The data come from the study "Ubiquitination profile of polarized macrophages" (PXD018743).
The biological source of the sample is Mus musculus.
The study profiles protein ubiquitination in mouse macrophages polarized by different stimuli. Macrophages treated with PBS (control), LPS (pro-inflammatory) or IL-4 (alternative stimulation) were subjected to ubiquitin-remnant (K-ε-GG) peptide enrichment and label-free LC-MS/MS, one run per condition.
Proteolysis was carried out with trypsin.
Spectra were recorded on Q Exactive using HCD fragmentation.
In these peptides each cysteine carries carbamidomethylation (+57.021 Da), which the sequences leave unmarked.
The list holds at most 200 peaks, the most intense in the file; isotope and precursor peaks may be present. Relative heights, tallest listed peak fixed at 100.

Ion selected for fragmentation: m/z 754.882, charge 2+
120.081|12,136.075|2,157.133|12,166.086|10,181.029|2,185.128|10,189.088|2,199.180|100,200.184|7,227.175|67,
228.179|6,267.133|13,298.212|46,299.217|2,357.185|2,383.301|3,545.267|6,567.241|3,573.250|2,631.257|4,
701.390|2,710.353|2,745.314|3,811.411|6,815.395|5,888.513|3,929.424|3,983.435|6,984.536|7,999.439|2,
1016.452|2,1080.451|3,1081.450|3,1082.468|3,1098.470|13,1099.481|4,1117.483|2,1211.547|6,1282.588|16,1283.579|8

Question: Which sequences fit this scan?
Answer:
#1 IIALDGDTK(gg)NSTF [99%]

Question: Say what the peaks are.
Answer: 120.081 is imm(F), 157.133 is internal-IA-28, 166.086 is y(1), 185.128 is internal-IA, 189.088 is internal-ST, 199.180 is a(2), 200.184 is a(2) M+1, 227.175 is b(2), 228.179 is b(2) M+1, 267.133 is y(2), 298.212 is b(3), 299.217 is b(3) M+1, 357.185 is internal-K(gg)N, 545.267 is internal-TK(gg)NS, 710.353 is y(5), 983.435 is y(8), 1080.451 is y(9)-18, 1081.450 is y(9)-17, 1098.470 is y(9), 1099.481 is y(9) M+1, 1211.547 is y(10), 1282.588 is y(11)

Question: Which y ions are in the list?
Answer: y1, y2, y5, y8, y9, y10 and y11.

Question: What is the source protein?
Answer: Transketolase (Tkt, P40142), residues 335 to 347.

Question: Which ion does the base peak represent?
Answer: Assignment for m/z 199.180: a(2), i.e. the first 2 residues (II), charge 1+, minus CO.